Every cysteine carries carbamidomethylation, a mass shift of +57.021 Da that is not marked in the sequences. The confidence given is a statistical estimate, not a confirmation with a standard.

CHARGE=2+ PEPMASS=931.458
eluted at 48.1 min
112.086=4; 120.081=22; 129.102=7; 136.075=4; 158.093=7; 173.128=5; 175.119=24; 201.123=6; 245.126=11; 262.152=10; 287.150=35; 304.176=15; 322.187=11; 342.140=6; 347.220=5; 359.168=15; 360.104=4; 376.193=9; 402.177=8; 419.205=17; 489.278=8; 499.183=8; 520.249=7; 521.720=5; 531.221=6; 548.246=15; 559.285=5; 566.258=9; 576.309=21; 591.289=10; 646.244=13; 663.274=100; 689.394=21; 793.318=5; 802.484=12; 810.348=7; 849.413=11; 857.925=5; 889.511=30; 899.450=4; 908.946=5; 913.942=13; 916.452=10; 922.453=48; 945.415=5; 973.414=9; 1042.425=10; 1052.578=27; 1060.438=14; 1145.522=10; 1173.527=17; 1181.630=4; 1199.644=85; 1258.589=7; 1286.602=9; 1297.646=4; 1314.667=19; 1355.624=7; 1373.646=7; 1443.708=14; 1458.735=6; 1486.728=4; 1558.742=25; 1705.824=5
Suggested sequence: FRDEDFYSILSLNSR - confident, 99%
Matched intensity: 89%
Bonds covered: 14 of 14
Neutral mass: 1860.901 Da
Fragment ions: 175.119 [y1], 262.152 [y2], 376.193 [y3], 489.278 [y4], 576.309 [y5], 689.394 [y6], 802.484 [y7], 889.511 [y8], 1052.578 [y9], 1199.644 [y10], 1314.667 [y11], 1443.708 [y12], 1558.742 [y13], 857.925 [y14^2+], 304.176 [b2], 419.205 [b3], 548.246 [b4], 663.274 [b5], 810.348 [b6], 973.414 [b7], 1060.438 [b8], 1173.527 [b9], 1286.602 [b10], 1373.646 [b11], 1486.728 [b12], 158.093 [y1-NH3], 245.126 [y2-NH3], 359.168 [y3-NH3], 559.285 [y5-NH3], 1181.630 [y10-H2O], 1297.646 [y11-NH3], 849.413 [y14-NH3^2+], 287.150 [b2-NH3], 402.177 [b3-NH3], 531.221 [b4-NH3], 646.244 [b5-NH3], 793.318 [b6-NH3], 1042.425 [b8-H2O], 521.720 [b8-H2O^2+], 1355.624 [b11-H2O], 520.249 [a4], 945.415 [a7], 1145.522 [a9], 1458.735 [a12], 922.453 [prec-H2O^2+], 173.128 [int SI-CO], 201.123 [int SI], 360.104 [int DED], 112.086 [Imm-R-NH3], 120.081 [Imm-F], 136.075 [Imm-Y]

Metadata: Sample details: run type: standard. Ion dissociation was performed by HCD. Origin: chemical peptide synthesis.